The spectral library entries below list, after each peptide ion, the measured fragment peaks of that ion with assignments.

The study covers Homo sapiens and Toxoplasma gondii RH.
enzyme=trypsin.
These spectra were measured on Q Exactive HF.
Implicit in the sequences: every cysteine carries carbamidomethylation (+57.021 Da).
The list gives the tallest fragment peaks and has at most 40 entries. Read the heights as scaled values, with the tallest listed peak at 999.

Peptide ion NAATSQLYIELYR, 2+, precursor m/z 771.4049
1285.681,999 = y10; 1184.635,855 = y9; 856.457,629 = y6
969.544,626 = y7; 1067.481,440; 1356.729,380 = y11
1097.600,299 = y8; 823.392,193; 693.396,176 = y5
933.460,175; 1130.556,116; 580.310,113 = y4
1241.650,106; 1089.487,104; 677.305,93
953.497,92; 903.430,84; 754.357,81
982.550,76; 836.419,70; 531.293,70
718.840,70; 1122.493,69; 201.124,68
788.340,66; 451.265,62 = y3; 660.332,61
175.119,59 = y1; 136.076,59 = imm. Y; 721.385,58
889.371,58; 697.317,56; 186.088,53 = b2
1031.501,52; 994.443,52; 1080.588,52
810.397,49; 1007.513,48; 977.427,47
776.378,47
Est. probability: 99%

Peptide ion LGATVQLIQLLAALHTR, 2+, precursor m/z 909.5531
1135.699,999 = y10; 1022.613,923 = y9; 1376.843,836 = y12
1248.786,646 = y11; 1047.547,470; 863.423,380
976.508,371; 781.470,262 = y7; 894.551,253 = y8
1359.816,216 = y12-NH3; 668.385,178 = y6; 762.373,169
1160.625,162; 633.332,160; 634.751,145
1476.908,128; 1339.551,88; 1273.715,79
532.283,78; 1251.480,73; 1083.435,67
995.563,64; 1030.506,62; 878.424,61
1005.591,59 = y9-NH3; 424.259,54 = b5-H2O; 396.237,50
670.269,48; 597.346,45 = y5; 932.469,45
735.411,45; 796.490,38 = b8; 526.308,37 = y4
845.405,37; 413.227,36 = y3; 819.398,32
325.187,28 = b4-H2O; 683.419,28 = b7; 242.150,27 = b3
552.317,27 = b6-H2O
Est. probability: 99%

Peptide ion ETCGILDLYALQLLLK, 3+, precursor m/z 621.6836
798.545,999 = y7; 740.407,621; 727.509,574 = y6
853.526,458; 789.328,420; 614.421,395 = y5
580.115,326; 430.137,323 = b4-H2O; 561.237,300 = b5
539.357,300; 515.241,274; 136.076,273 = imm. Y
653.326,253; 486.361,233 = y4; 499.332,193
339.132,155; 373.280,148 = y3; 355.234,144 = int. LQL
120.081,139; 331.141,133; 313.186,130 = int. ALQ
175.120,128; 260.198,116 = y2; 242.153,107
187.145,104 = y3^2; 347.923,97; 355.444,94
129.103,81 = y1-H2O; 147.113,78 = y1; 199.182,66
235.108,58 = int. YA; 218.058,54 = int. CG; 223.133,54
240.131,53; 130.087,52 = y1-NH3; 157.133,46
159.092,45; 209.979,44; 155.082,42
110.072,42
Est. probability: 99%